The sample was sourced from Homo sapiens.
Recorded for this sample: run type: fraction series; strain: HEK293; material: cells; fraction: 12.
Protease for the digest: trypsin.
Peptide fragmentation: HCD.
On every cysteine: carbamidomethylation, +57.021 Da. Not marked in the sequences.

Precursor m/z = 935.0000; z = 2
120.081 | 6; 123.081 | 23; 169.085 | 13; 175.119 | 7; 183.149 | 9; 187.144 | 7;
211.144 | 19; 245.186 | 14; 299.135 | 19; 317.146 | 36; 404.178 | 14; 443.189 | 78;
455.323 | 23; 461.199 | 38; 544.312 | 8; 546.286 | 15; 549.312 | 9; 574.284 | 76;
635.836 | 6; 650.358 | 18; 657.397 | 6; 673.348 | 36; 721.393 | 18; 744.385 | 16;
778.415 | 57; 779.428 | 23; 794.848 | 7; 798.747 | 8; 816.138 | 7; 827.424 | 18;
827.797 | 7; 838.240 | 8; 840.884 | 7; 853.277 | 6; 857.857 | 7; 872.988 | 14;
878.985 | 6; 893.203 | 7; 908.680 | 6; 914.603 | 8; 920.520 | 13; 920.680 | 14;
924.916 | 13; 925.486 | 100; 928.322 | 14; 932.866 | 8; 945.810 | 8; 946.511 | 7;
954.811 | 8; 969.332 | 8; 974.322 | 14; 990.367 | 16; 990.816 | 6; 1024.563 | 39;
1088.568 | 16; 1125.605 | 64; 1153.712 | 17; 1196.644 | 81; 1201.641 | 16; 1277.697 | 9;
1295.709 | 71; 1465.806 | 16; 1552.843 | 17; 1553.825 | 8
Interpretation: [+43.0058]-SSVSGIVATVFGATGFLGR, probability 99%
Modified residues: carbamylation on the N-terminus | Chemical formula: C83H133N23O26 | Monoisotopic mass: 1867.9792 Da | Intensity explained: 66% | Species: Homo sapiens | Order not shown by the fragments: S1-V3, G15-G18
Peak annotations: 175.119 -> y1+ +R; 549.312 -> y5+; 650.358 -> y6+ +T; 721.393 -> y7+ +A; 778.415 -> y8+ +G; 925.486 -> y9+ +F; 1024.563 -> y10+ +V; 1125.605 -> y11+ +T; 1196.644 -> y12+ +A; 1295.709 -> y13+ +V; 1465.806 -> y15+ +GI; 1552.843 -> y16+ +S; 317.146 -> b3+ +[+43.0058]-SSV; 404.178 -> b4+ +S; 461.199 -> b5+ +G; 574.284 -> b6+ +I; 673.348 -> b7+ +V; 744.385 -> b8+ +A; 1277.697 -> y13-H2O+; 299.135 -> b3-H2O+; 443.189 -> b5-H2O+; 827.424 -> b9-H2O+; 546.286 -> a6+; 120.081 -> F immonium